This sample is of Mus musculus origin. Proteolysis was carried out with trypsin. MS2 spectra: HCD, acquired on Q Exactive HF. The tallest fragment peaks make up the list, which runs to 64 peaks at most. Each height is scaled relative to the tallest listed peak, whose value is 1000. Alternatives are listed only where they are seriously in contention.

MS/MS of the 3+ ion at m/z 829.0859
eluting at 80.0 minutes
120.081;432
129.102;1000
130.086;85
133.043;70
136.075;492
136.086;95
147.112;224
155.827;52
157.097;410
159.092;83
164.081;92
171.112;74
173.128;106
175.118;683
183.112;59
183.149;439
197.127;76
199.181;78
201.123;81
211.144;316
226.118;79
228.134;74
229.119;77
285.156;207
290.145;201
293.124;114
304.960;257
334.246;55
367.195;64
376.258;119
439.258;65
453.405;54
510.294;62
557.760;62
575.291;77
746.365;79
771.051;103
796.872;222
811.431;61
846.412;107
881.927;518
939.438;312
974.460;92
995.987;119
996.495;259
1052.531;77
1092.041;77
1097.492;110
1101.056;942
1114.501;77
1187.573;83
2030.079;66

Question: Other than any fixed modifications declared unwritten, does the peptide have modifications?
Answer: Modifications to report: none.

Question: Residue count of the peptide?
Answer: Its length is 22 residues.

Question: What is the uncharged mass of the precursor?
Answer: (m/z − 1.00728) × 3 = 2484.236 Da.

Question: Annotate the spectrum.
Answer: 129.102 [a2], 1101.056 [y19^2], 175.118 [y1], 881.927 [y15^2], 136.075 [imm Y], 183.149 [int(PL-28)], 157.097 [b2], 211.144 [int(PL)], 939.438 [y16^2], 996.495 [y17^2 isotope], 796.872 [y13^2], 285.156 [b3], 290.145 [y2], 995.987 [y17^2], 1097.492 [y9-17], 846.412 [y14^2], 173.128 [int(VT-28)], 201.123 [int(VT)], 226.118 [int(QP)], 746.365 [y12^2], 1052.531 [y18^2], 229.119 [int(LD)], 575.291 [y4], 1092.041 [y19-18^2], 1114.501 [y9], 171.112 [int(AV)], 228.134 [int(VQ)], 557.760 [y9^2], 510.294 [int(PLLDA)], 183.112 [int(VT-18)]

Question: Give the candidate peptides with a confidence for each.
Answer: GVQPLLDAVTTYLPSPEEREDR
ID confidence: high, 99%

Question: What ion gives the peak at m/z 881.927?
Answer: The identity of the m/z 881.927 peak is y15^2: the last 15 residues (AVTTYLPSPEEREDR), charge 2+.